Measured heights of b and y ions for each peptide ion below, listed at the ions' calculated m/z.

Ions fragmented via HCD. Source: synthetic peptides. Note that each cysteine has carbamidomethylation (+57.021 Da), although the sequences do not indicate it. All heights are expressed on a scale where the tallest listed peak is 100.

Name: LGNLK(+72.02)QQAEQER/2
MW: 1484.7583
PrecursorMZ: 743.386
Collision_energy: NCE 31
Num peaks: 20
171.1128 13 b2
175.1190 44 y1
285.1557 100 b3
304.1616 22 y2
398.2398 33 b4
432.2201 28 y3
544.7702 3 y8²⁺
561.2627 21 y4
598.3559 10 b5
601.3122 2 y9²⁺
632.2998 55 y5
658.3337 10 y10²⁺
686.8444 2 y11²⁺
726.4145 12 b6
760.3584 57 y6
854.4730 3 b7
888.4170 91 y7
1054.5527 12 b9
1088.5331 97 y8
1201.6172 14 y9

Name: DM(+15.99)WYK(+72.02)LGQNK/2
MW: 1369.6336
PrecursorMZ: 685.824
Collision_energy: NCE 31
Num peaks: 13
147.1128 78 y1
261.1557 17 y2
263.0696 100 b2
389.2143 24 y3
446.2358 58 y4
449.1489 50 b3
461.7533 3 y7²⁺
463.2098 9 b6²⁺
559.3198 60 y5
612.2123 3 b4
759.4359 76 y6
922.4993 54 y7
1108.5786 34 y8

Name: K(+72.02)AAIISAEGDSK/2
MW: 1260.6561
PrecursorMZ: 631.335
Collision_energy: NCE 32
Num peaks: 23
147.1128 4 y1
234.1448 21 y2
272.1605 51 b2
343.1976 100 b3
349.1718 4 y3
403.6982 1 y8²⁺
406.1932 20 y4
428.7424 1 b8²⁺
456.2816 23 b4
460.2402 1 y9²⁺
535.2358 13 y5
569.3657 3 b5
606.2729 14 y6
656.3978 1 b6
693.3050 50 y7
727.4349 1 b7
806.3890 59 y8
856.4775 1 b8
913.4989 1 b9
919.4731 29 y9
990.5102 59 y10
1028.5259 1 b10
1061.5474 17 y11

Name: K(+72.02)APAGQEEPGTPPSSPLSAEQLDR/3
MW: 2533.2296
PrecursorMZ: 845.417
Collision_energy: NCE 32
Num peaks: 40
175.1190 23 y1
202.1186 1 y3²⁺
272.1605 5 b2
290.1459 1 y2
369.2133 2 b3
377.6901 1 b7²⁺
403.2299 4 y3
440.2504 4 b4
442.2114 2 b8²⁺
497.2718 2 b5
514.7722 7 y9²⁺
531.2885 5 y4
558.2882 1 y10²⁺
569.7724 2 b11²⁺
618.2988 5 b12²⁺
625.3304 4 b6
650.3306 5 y12²⁺
660.3311 3 y5
698.8570 100 y13²⁺
710.3412 1 b14²⁺
731.3682 3 y6
749.3808 2 y14²⁺
754.3730 3 b7
777.8915 1 y15²⁺
818.4003 13 y7
826.4179 8 y16²⁺
883.4156 13 b8
902.4416 1 b18²⁺
931.4843 3 y8
980.4683 1 b9
1019.4898 1 y19²⁺
1028.5371 18 y9
1037.4899 3 b10
1083.5190 1 y21²⁺
1115.5691 6 y10
1138.5375 16 b11
1167.5641 2 y23²⁺
1202.6012 4 y11
1299.6539 8 y12
1396.7067 14 y13

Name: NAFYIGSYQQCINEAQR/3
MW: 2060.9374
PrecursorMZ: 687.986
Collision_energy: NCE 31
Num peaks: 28
175.1190 40 y1
186.0873 49 b2
303.1775 18 y2
333.1557 100 b3
365.6957 1 y6²⁺
374.2146 29 y3
445.7111 5 y7²⁺
496.2191 26 b4
503.2572 36 y4
509.7404 5 y8²⁺
573.7697 3 y9²⁺
609.3031 10 b5
617.3002 96 y5
655.3013 6 y10²⁺
666.3246 5 b6
727.3281 3 y12²⁺
730.3842 60 y6
753.3566 5 b7
783.8701 1 y13²⁺
865.4017 2 y14²⁺
890.4149 82 y7
1018.4734 58 y8
1146.5320 19 y9
1309.5953 1 y10
1396.6274 1 y11
1453.6488 9 y12
1559.6947 1 b13
1566.7329 1 y13

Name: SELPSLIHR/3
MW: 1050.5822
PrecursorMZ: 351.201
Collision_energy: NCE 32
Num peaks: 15
175.1190 34 y1
213.1346 6 y3²⁺
217.0819 55 b2
269.6766 3 y4²⁺
312.1779 22 y2
313.1927 12 y5²⁺
330.1660 5 b3
361.7190 100 y6²⁺
418.2610 25 y7²⁺
425.2619 18 y3
439.2425 1 b8²⁺
538.3460 21 y4
625.3780 68 y5
627.3348 1 b6
722.4308 18 y6

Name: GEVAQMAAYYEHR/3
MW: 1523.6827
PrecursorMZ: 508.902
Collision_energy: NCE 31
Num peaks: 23
156.5926 1 y2²⁺
175.1190 70 y1
187.0713 100 b2
286.1397 30 b3
302.6455 3 y4²⁺
312.1779 28 y2
384.1772 2 y5²⁺
419.6957 5 y6²⁺
441.2205 25 y3
455.2143 6 y7²⁺
485.2354 2 b5
520.7346 30 y8²⁺
584.7639 5 y9²⁺
604.2838 40 y4
620.2824 22 y10²⁺
669.8166 2 y11²⁺
687.3130 2 b7
767.3471 46 y5
838.3842 46 y6
909.4213 56 y7
1040.4618 40 y8
1168.5204 1 y9
1239.5575 1 y10

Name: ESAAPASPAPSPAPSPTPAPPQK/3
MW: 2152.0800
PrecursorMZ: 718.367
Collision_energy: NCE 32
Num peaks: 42
147.1128 72 y1
217.0819 16 b2
235.1421 2 y4²⁺
275.1714 7 y2
288.1190 67 b3
319.1870 24 y6²⁺
359.1561 74 b4
369.7109 3 y7²⁺
372.2242 11 y3
418.2372 30 y8²⁺
456.2089 9 b5
461.7533 6 y9²⁺
469.2769 99 y4
510.2797 54 y10²⁺
527.2460 20 b6
540.3140 5 y5
594.3246 36 y12²⁺
614.2780 17 b7
637.3668 63 y6
637.8406 4 y13²⁺
686.3670 54 y14²⁺
711.3308 17 b8
738.4145 4 y7
770.4119 27 y16²⁺
782.3679 27 b9
835.4672 66 y8
879.4207 1 b10
897.9729 9 y19²⁺
922.4993 21 y9
933.4915 3 y20²⁺
966.4527 19 b11
1012.5260 4 y22²⁺
1019.5520 100 y10
1090.5891 11 y11
1134.5426 10 b13
1187.6418 33 y12
1274.6740 3 y13
1318.6273 1 b15
1371.7267 9 y14
1442.7638 3 y15
1516.7278 1 b17
1539.8165 4 y16

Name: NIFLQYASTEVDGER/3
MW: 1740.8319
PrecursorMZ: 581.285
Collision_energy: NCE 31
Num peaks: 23
175.1190 28 y1
228.1343 56 b2
238.6086 1 y4²⁺
288.1428 2 y5²⁺
304.1616 3 y2
352.6641 1 y6²⁺
361.1830 100 y3
375.2027 35 b3
403.1880 2 y7²⁺
446.7040 1 y8²⁺
476.2100 52 y4
488.2867 15 b4
575.2784 62 y5
616.3453 16 b5
704.3210 40 y6
779.4086 17 b6
805.3687 24 y7
850.4457 3 b7
892.4007 62 y8
963.4378 15 y9
1038.5255 1 b9
1126.5011 12 y10
1254.5597 3 y11

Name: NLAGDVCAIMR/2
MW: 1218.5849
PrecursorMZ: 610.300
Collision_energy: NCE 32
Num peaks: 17
175.1190 36 y1
228.1343 57 b2
299.1714 20 b3
306.1594 6 y2
325.6593 1 y5²⁺
375.1935 2 y6²⁺
419.2435 3 y3
471.2198 3 b5
490.2806 9 y4
553.2783 5 y10²⁺
650.3113 19 y5
749.3797 25 y6
864.4066 10 y7
914.4400 1 b9
921.4281 58 y8
992.4652 100 y9
1045.4805 1 b10

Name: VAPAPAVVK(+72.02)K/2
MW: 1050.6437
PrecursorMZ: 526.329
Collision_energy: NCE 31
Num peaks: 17
147.1128 10 y1
171.1128 24 b2
268.1656 15 b3
339.2027 3 b4
347.2289 15 y2
357.2314 100 y6²⁺
392.7500 4 y7²⁺
436.2554 6 b5
441.2764 40 y8²⁺
446.2973 10 y3
476.7949 2 y9²⁺
545.3657 9 y4
616.4028 5 y5
713.4556 100 y6
784.4927 14 y7
881.5455 28 y8
952.5826 1 y9